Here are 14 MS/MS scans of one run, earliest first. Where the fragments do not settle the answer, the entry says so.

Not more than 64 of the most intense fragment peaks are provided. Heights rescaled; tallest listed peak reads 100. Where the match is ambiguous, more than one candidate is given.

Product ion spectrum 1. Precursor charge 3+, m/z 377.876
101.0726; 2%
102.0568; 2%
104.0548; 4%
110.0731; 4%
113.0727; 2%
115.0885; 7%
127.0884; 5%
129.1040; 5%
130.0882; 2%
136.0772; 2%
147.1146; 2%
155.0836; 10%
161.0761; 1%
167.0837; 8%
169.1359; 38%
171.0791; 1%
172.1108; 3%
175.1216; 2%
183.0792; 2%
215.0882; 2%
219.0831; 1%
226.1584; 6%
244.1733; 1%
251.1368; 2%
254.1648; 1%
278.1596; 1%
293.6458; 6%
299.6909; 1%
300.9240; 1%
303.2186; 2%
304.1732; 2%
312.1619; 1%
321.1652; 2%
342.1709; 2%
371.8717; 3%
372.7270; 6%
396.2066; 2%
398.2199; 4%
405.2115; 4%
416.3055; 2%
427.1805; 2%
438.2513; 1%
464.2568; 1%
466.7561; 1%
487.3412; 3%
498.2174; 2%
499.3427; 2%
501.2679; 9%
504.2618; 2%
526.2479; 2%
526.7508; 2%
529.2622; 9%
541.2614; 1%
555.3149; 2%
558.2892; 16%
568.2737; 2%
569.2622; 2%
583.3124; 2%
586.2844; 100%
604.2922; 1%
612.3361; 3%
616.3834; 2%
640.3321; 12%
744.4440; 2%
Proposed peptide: QAGMGAEAIKR
Match confidence: 0.90
Intensity explained: 12%
Termini: one end was not made by the enzyme
Fragment ions:
a1	101.0726
imm. E	102.0568
imm. M	104.0548
a2	172.1108
y1	175.1216
b2-NH3	183.0792
y4(2+)	244.1733
y5-H2O(2+)	299.6909
y2	303.2186
parent-H2O(3+)	371.8717
y7(2+)	372.7270
y3	416.3055
b5-H2O	427.1805
y8(2+)	438.2513
y9(2+)	466.7561
y4	487.3412
b6-H2O	498.2174
y5	616.3834
y7	744.4440

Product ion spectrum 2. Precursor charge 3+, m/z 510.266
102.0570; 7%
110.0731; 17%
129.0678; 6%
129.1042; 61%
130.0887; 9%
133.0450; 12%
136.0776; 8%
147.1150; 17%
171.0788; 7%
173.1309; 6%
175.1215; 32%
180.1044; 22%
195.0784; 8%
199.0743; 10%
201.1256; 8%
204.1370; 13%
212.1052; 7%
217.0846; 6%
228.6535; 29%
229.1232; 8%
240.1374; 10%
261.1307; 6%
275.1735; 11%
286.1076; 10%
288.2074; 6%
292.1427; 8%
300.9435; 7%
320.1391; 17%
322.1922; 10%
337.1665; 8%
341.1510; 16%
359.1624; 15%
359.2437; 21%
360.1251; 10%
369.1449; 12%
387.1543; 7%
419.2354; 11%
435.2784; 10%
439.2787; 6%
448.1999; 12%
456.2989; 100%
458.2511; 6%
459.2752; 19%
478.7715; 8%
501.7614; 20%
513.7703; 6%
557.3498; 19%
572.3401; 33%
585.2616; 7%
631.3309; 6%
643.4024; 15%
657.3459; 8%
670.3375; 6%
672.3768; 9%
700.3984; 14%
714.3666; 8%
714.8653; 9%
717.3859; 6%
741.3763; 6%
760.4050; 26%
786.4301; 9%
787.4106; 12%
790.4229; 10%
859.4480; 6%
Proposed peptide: TN(-nh3)STVEKNDTPAIR
Match confidence: 0.65
Fragment ions:
imm. E	102.0570
a2	171.0788
y1	175.1215
b2	199.0743
y4(2+)	228.6535
b3	286.1076
y2	288.2074
a4	359.1624
y3	359.2437
b4-H2O	369.1449
b4	387.1543
y4	456.2989
y9-NH3(2+)	513.7703
y5	557.3498
y12-NH3(2+)	657.3459
y6	672.3768
y13(2+)	714.3666
y13(2+) M+1	714.8653

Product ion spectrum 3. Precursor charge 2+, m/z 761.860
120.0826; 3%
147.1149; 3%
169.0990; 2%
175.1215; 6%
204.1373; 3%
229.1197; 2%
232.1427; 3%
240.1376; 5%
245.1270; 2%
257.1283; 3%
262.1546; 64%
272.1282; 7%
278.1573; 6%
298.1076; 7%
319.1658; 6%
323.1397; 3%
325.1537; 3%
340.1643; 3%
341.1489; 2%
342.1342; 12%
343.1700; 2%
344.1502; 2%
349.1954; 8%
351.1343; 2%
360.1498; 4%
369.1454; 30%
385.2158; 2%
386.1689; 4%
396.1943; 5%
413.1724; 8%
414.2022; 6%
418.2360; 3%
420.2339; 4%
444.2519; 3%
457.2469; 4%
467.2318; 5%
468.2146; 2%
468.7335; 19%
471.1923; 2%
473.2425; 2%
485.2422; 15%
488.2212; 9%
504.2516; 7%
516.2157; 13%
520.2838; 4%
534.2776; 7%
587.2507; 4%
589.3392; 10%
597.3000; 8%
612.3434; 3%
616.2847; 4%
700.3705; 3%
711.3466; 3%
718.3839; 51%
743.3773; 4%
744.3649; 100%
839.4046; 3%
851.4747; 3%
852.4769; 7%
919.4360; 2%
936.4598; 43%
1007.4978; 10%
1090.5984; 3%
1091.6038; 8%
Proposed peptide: EGE(-h2o)AFAPGANPMHGR
Match confidence: 0.45
Alternative assignments: E(-h2o)GEAFAPGANPMHGR, probability 0.45
Fragment ions, taking the likeliest candidate:
imm. F	120.0826
y1	175.1215
y2	232.1427
b3	298.1076
int PGAN	340.1643
a4	341.1489
b4-H2O	351.1343
b4	369.1454
y9(2+)	468.7335
a5	488.2212
y10(2+)	504.2516
b5	516.2157
b6	587.2507
y5	597.3000
y6	711.3466
y8	839.4046
y9-NH3	919.4360
y9	936.4598
y10	1007.4978

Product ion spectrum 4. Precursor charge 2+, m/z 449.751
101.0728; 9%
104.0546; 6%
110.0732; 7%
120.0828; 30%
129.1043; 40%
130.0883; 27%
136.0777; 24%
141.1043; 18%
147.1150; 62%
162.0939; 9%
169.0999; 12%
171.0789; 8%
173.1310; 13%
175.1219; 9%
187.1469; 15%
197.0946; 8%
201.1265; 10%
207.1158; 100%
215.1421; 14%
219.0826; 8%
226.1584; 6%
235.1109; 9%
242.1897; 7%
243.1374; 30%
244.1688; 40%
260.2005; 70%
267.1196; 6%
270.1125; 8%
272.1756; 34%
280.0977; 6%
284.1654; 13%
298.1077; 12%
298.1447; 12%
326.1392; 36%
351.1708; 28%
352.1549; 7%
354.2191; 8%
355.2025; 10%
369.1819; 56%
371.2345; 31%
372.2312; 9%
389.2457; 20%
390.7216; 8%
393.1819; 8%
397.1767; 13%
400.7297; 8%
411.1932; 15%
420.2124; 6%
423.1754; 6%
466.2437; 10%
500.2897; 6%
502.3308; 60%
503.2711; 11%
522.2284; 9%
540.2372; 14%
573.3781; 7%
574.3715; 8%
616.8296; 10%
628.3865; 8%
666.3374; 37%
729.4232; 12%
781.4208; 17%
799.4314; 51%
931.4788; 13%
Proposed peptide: VN(-nh3)EALEIK
Match confidence: 0.75
Fragment ions:
y1-H2O	129.1043
y1-NH3	130.0883
y1	147.1150
a2	169.0999
b2	197.0946
y2-H2O	242.1897
y2	260.2005
int N(-nh3)EA-H2O	280.0977
int N(-nh3)EA	298.1077
a3	298.1447
b3	326.1392
a4	369.1819
y3-H2O	371.2345
y3	389.2457
b4	397.1767
int N(-nh3)EAL	411.1932
y4	502.3308
y7-H2O	781.4208
y7	799.4314

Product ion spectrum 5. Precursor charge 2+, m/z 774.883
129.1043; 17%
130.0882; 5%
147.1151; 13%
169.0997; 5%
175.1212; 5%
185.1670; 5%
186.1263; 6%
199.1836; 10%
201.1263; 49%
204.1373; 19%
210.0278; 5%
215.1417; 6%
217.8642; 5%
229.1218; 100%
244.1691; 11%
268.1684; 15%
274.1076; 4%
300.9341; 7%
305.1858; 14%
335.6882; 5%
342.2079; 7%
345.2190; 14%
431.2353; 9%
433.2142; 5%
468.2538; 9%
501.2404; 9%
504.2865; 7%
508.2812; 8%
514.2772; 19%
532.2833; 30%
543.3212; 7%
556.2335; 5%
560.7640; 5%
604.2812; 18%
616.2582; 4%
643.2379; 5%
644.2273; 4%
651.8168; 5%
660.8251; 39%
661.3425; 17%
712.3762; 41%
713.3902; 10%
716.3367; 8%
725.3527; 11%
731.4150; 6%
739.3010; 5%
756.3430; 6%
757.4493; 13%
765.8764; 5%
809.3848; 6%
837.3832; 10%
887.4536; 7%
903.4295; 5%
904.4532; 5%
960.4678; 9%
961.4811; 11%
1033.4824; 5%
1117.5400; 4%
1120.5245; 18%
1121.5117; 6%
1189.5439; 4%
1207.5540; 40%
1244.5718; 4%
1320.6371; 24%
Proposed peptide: VEISSD(-h2o)SHPFYTGK
Match confidence: 0.45
Alternative assignments: VEISSDS(-h2o)HPFYTGK, probability 0.35; VEISS(-h2o)DSHPFYTGK, probability 0.05
Fragment ions, taking the likeliest candidate:
y1-H2O	129.1043
y1-NH3	130.0882
y1	147.1151
y2-H2O	186.1263
a2	201.1263
y2	204.1373
b2	229.1218
y3	305.1858
b3	342.2079
y4	468.2538
y10(2+)	560.7640
y11(2+)	604.2812
y12-H2O(2+)	651.8168
y12(2+)	660.8251
y6	712.3762
y13-H2O(2+)	716.3367
y13(2+)	725.3527
parent-H2O(2+)	765.8764
a8	809.3848
b8	837.3832
y9	1033.4824
y10	1120.5245
y11-H2O	1189.5439
y11	1207.5540
b11	1244.5718
y12	1320.6371

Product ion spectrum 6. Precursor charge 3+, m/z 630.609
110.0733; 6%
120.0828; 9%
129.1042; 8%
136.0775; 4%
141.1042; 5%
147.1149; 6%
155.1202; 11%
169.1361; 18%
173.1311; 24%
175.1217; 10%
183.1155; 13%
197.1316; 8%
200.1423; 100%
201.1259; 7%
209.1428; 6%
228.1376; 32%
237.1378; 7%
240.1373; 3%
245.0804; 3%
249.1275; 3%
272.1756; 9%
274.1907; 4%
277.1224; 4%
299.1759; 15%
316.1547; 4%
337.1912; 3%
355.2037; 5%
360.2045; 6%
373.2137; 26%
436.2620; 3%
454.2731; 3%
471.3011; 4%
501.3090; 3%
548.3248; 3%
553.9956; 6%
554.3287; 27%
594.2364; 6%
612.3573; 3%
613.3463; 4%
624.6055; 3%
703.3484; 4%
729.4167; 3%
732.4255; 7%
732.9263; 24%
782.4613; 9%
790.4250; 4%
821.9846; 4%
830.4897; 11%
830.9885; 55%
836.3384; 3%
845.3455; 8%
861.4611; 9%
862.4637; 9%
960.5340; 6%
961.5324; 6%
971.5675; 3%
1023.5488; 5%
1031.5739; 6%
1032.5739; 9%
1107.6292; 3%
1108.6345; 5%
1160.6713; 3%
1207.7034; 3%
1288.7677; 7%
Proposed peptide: SLDEGQAVSFDVEDGQR + a calcium ion in place of two protons (+37.947 Da) (site open)
Match confidence: 0.30
Fragment ions:
imm. F	120.0828
a2	173.1311
y1	175.1217
b2-H2O	183.1155
b2	201.1259
b3	316.1547
y3	360.2045
parent-H2O(3+)	624.6055
y6	703.3484
y15-H2O(2+)	836.3384
y15(2+)	845.3455

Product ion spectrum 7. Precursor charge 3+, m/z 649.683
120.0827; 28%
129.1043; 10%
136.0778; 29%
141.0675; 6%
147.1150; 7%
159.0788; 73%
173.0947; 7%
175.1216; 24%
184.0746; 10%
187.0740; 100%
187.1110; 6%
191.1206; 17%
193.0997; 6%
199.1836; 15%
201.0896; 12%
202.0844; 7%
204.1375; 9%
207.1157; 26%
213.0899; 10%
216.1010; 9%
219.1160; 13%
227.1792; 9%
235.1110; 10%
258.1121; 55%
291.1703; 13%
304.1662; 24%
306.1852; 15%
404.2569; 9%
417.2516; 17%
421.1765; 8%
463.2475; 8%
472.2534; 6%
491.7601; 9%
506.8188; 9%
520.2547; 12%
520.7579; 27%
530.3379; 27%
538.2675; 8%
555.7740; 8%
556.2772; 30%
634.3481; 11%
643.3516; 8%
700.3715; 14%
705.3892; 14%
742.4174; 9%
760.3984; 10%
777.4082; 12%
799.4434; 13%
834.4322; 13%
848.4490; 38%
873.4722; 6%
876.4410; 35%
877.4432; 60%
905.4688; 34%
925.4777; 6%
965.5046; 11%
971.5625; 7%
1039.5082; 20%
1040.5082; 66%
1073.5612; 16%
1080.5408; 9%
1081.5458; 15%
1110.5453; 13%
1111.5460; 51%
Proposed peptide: no confident match

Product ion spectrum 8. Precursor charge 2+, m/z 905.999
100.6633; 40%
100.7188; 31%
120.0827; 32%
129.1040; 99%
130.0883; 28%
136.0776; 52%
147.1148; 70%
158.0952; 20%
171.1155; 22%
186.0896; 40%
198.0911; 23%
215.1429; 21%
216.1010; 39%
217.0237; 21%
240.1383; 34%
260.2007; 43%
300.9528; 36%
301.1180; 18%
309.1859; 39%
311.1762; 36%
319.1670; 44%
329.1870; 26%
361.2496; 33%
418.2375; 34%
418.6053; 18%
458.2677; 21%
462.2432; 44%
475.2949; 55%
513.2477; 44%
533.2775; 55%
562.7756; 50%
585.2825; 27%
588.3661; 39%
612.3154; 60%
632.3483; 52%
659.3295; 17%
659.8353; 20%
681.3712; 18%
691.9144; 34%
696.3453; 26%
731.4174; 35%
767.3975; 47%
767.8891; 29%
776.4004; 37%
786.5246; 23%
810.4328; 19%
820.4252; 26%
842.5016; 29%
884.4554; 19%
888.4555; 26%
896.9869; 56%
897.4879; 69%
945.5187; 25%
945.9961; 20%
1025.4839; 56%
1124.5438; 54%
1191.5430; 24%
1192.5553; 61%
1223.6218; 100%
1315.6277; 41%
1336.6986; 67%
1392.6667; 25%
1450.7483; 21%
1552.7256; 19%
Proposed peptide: (cam)-GAQDRPVEDVVINTIK
Match confidence: 0.70
Fragment ions:
y1-H2O	129.1040
y1-NH3	130.0883
y1	147.1148
a2	158.0952
b2	186.0896
int NT-H2O	198.0911
int TI	215.1429
int NT	216.1010
y2	260.2007
int INT-H2O	311.1762
int INT	329.1870
y3	361.2496
y4-NH3	458.2677
y4	475.2949
b9(2+)	513.2477
b10(2+)	562.7756
b5	585.2825
b11(2+)	612.3154
y12(2+)	691.9144
b14-H2O(2+)	767.3975
b14-NH3(2+)	767.8891
b14(2+)	776.4004
y7	786.5246
parent-H2O(2+)	896.9869
parent-NH3(2+)	897.4879
b9	1025.4839
b10	1124.5438
b11	1223.6218
b12	1336.6986
b13	1450.7483

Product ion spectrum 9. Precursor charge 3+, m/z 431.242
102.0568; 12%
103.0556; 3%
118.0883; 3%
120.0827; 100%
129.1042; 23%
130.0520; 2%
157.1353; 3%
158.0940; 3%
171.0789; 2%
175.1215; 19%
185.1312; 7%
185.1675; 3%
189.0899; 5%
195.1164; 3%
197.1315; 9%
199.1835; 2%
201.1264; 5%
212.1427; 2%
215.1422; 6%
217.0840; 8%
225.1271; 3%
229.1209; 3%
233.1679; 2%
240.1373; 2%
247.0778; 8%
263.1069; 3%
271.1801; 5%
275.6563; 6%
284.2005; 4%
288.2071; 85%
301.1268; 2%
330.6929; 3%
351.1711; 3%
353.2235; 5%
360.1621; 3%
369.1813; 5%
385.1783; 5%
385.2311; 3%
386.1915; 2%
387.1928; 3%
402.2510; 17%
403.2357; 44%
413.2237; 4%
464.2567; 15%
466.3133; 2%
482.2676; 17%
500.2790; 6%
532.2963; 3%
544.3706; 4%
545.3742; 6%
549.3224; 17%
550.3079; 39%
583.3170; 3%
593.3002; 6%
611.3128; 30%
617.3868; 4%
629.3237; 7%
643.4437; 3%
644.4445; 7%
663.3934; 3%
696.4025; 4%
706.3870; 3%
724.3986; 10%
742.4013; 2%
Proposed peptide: ELKEELFN(deam)LR
Match confidence: 0.99
Intensity explained: 66%
Fragment ions:
a1	102.0568
imm. F	120.0827
y1-NH3	158.0940
y1	175.1215
int N(deam)L-CO	201.1264
a2	215.1422
b2-H2O	225.1271
int N(deam)L	229.1209
int FN(deam)	263.1069
y2-NH3	271.1801
y4(2+)	275.6563
y2	288.2071
b3-H2O	353.2235
int KEE-H2O	369.1813
int KEE	387.1928
y3	403.2357
b4-H2O	482.2676
b4	500.2790
y4-H2O	532.2963
y4	550.3079
b5-H2O	611.3128
b5	629.3237
y5	663.3934
b6-H2O	724.3986

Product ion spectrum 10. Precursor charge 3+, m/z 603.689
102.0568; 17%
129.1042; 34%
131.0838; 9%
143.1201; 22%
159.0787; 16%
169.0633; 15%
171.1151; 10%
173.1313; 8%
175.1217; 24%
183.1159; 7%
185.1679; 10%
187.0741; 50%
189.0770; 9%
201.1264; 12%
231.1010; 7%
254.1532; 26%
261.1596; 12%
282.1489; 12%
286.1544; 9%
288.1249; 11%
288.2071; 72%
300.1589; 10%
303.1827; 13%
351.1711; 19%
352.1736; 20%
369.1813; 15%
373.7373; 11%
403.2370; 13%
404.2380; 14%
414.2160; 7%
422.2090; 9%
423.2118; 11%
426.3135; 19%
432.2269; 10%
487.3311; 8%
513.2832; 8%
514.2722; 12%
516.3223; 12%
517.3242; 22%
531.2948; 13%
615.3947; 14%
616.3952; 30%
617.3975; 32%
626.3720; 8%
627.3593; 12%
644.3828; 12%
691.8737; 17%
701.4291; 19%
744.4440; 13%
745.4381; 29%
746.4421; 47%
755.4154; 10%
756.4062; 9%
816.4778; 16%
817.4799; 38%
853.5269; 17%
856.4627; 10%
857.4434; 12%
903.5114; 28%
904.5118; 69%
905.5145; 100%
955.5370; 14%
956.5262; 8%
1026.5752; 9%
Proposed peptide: no confident match

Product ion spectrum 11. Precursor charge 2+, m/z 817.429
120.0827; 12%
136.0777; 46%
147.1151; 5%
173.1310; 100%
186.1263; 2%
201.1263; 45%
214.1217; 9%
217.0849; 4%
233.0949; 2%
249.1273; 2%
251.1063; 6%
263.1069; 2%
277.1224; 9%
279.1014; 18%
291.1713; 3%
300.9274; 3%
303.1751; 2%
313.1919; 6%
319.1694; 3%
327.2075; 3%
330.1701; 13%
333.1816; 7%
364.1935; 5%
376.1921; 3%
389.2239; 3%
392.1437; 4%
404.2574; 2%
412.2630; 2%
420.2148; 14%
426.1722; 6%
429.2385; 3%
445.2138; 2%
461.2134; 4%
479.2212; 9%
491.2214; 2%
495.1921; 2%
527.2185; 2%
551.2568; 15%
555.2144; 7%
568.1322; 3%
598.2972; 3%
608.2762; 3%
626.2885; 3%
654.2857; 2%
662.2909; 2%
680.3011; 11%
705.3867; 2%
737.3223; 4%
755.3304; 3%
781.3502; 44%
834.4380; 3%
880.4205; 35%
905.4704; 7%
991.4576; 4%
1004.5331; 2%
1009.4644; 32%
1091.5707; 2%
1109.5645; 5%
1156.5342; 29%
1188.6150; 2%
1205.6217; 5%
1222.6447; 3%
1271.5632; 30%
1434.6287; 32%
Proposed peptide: none found

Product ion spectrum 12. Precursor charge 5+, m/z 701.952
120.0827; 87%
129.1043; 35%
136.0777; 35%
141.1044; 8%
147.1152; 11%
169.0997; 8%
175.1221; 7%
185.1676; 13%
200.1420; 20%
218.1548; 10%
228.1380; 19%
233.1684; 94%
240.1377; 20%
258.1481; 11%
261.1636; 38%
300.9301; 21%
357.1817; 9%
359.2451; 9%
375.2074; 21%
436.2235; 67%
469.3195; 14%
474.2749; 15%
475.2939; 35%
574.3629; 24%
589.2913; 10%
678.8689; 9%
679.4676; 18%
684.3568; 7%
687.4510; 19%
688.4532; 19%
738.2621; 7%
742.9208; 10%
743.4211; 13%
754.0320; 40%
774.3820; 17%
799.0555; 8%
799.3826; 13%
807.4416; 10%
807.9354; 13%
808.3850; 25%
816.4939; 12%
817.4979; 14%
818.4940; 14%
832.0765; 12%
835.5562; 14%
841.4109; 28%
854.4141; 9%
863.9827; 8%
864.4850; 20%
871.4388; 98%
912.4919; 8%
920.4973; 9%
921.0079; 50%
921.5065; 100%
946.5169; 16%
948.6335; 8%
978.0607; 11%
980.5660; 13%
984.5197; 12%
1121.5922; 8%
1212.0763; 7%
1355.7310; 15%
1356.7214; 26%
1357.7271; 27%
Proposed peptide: KLNIPIVGIVDTNC(cam)DPDEIDYVIPANDDAIR with a calcium ion in place of two protons (+37.947 Da); the site is not settled
Match confidence: 0.40
Fragment ions:
imm. Y	136.0777
y1	175.1221
y3	359.2451
y8(2+)	436.2235
b4	469.3195
y4	474.2749
y5	589.2913
b6	679.4676
y7	774.3820
b8	835.5562
y8-NH3	854.4141
y8	871.4388
b9	948.6335
y9	984.5197
b21(2+)	1212.0763

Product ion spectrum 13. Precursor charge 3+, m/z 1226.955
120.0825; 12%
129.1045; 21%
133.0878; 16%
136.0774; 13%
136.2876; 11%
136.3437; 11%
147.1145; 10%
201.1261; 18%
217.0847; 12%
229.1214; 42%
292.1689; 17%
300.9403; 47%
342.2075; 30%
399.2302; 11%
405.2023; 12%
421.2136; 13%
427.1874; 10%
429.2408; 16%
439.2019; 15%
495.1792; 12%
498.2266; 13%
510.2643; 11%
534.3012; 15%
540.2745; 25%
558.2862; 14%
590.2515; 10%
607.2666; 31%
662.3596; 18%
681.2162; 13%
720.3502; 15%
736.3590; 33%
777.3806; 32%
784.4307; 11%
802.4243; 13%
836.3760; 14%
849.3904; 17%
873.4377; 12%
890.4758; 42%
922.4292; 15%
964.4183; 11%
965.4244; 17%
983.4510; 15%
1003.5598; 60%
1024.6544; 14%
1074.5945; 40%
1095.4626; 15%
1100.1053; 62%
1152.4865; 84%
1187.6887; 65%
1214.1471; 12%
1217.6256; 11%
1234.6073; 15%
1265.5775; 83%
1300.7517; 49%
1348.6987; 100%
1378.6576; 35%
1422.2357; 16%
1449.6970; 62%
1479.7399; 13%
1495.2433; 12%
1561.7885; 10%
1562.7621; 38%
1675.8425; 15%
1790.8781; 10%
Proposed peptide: DLLSEYDFPGDDIPIIQGSALK(cam)ALQGEPEYEAK
Match confidence: 0.35
Fragment ions:
imm. F	120.0825
y1-H2O	129.1045
imm. Y	136.0774
y1	147.1145
a2	201.1261
b2	229.1214
b3	342.2075
b4	429.2408
int SEYD	495.1792
int PGDDI	498.2266
y4	510.2643
b5-H2O	540.2745
b5	558.2862
int PEYEA	590.2515
y6	736.3590
y14(2+)	802.4243
b7	836.3760
y8	922.4292
b8-H2O	965.4244
b8	983.4510
y20(2+)	1100.1053
y22(2+)	1214.1471
y11	1234.6073
y25(2+)	1348.6987
y26(2+)	1422.2357
y27(2+)	1479.7399

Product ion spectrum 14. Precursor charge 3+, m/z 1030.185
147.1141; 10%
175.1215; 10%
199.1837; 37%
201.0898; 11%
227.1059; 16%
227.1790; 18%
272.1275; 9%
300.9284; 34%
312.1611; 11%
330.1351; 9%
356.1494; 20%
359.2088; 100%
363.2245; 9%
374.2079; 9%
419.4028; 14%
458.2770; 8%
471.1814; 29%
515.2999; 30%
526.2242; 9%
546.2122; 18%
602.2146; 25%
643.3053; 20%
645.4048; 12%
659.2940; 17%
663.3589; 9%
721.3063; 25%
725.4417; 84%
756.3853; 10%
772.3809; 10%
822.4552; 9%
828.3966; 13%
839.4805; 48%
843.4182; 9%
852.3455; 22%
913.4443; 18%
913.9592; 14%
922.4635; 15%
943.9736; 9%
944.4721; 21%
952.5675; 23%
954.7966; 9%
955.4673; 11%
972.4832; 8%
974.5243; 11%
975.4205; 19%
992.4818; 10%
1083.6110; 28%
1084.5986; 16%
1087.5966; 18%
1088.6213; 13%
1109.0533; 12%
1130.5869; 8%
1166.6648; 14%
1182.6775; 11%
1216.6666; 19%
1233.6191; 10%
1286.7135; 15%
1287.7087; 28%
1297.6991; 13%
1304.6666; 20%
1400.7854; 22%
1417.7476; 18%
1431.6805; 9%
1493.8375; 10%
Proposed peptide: ILPEEDMPYLPDGTPVDVMLNPLGVPSR with an aluminium ion in place of three protons (+23.958 Da); the site is not settled
Match confidence: 0.90
Fragment ions:
y1	175.1215
a2	199.1837
b2	227.1790
int PVD	312.1611
y3	359.2088
y7(2+)	363.2245
y4	458.2770
y5	515.2999
b6	721.3063
y7	725.4417
y8-NH3	822.4552
y8	839.4805
b7	852.3455
y9	952.5675
y26(3+)	954.7966
y27(3+)	992.4818
y10	1083.6110
y11	1182.6775
y23-NH3(2+)	1233.6191
y12	1297.6991
y26(2+)	1431.6805
y14	1493.8375

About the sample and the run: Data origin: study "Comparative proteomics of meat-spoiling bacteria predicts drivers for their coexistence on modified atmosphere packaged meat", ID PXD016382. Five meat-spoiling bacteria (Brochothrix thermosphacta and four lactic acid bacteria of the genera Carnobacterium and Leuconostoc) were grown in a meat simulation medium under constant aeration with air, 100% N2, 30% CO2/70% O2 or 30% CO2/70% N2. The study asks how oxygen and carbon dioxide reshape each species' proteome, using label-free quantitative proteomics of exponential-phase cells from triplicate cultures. Sample conditions: material: bacterial cells; medium: meat simulation medium; time: exponential growth phase. The proteins had been digested by trypsin. Data were collected with HCD fragmentation on Q Exactive HF-X.